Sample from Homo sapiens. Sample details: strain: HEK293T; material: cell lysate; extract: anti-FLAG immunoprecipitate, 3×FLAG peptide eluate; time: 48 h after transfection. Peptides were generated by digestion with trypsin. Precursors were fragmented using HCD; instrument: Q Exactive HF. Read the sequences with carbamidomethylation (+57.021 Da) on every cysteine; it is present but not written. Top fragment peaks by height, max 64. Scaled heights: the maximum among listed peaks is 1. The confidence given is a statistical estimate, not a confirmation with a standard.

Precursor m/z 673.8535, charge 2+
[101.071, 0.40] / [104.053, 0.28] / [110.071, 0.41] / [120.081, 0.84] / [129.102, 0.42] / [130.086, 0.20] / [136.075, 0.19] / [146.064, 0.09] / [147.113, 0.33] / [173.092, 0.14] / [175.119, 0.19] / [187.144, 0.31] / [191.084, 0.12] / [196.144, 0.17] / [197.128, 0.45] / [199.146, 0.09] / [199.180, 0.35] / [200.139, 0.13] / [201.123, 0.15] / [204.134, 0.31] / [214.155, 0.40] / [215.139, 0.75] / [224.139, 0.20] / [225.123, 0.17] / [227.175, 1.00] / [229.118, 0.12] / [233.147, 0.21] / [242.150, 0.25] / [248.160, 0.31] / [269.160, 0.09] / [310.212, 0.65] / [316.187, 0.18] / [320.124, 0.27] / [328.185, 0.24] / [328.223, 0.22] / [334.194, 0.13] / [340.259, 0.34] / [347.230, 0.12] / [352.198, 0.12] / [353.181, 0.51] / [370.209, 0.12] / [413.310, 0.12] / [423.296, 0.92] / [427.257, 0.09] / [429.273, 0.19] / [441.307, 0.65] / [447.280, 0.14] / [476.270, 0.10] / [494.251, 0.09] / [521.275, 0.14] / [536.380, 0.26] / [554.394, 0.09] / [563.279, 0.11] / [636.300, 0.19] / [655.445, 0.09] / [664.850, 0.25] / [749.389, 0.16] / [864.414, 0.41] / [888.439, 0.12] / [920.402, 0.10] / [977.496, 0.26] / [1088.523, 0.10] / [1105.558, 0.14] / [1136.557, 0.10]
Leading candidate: QLQIDIDCLTK, high, 99%
Cleavages seen: 8 of 10
Protein's organism: Homo sapiens
Matched peaks: y1 +K (147.113), y2 +T (248.160), y4 +CL (521.275), y5 +D (636.300), y6 +I (749.389), y7 +D (864.414), y8 +I (977.496), y9 +Q (1105.558), b2 +QL (242.150), b3 +Q (370.209), y1-H2O (129.102), y1-NH3 (130.086), y9-NH3 (1088.523), b2-H2O (224.139), b2-NH3 (225.123), b3-H2O (352.198), b3-NH3 (353.181), a1 (101.071), a2 (214.155), precursor-H2O²⁺ (664.850)